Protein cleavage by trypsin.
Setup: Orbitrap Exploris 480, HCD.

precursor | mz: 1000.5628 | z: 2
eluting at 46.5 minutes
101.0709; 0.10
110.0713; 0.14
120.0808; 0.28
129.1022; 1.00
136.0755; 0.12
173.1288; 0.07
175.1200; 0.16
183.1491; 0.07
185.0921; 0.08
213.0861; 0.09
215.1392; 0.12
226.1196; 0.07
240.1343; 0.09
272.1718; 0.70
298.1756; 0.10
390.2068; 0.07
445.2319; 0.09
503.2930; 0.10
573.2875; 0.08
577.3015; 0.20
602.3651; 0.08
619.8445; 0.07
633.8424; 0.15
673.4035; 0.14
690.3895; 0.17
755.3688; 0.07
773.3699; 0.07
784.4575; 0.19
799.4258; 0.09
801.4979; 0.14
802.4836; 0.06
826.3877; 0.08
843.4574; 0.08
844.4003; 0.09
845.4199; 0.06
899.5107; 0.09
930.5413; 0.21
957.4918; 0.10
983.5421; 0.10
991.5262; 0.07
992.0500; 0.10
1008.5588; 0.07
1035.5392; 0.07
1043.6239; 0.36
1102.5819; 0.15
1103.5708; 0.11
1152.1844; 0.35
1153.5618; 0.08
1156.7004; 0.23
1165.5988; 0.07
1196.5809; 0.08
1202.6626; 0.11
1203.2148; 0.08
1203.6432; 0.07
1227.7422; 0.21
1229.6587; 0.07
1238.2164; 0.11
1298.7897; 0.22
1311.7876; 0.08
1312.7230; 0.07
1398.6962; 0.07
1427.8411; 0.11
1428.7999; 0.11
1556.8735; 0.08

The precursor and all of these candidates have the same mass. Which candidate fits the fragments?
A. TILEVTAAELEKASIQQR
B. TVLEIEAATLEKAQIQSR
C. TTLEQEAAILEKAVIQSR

C. Ion matches (b and y): 2 for A, 3 for B and 18 for C.

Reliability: probable
Ions assigned: 1043.6239: y9; 1156.7004: y10; 1298.7897: y12; 930.5413: y8; 1227.7422: y11; 784.4575: y7-NH3; 175.1200: y1; 673.4035: y6; 801.4979: y7; 1427.8411: y13; 298.1756: b3-H2O; 992.0500: precursor-NH3++; 957.4918: b9; 503.2930: y4; 101.0709: immonium Q; 844.4003: b8; 899.5107: y16++; 445.2319: b4; 185.0921: b2-H2O; 602.3651: y5; 826.3877: b8-H2O; 573.2875: b5; 755.3688: b7-H2O; 390.2068: y3; 773.3699: b7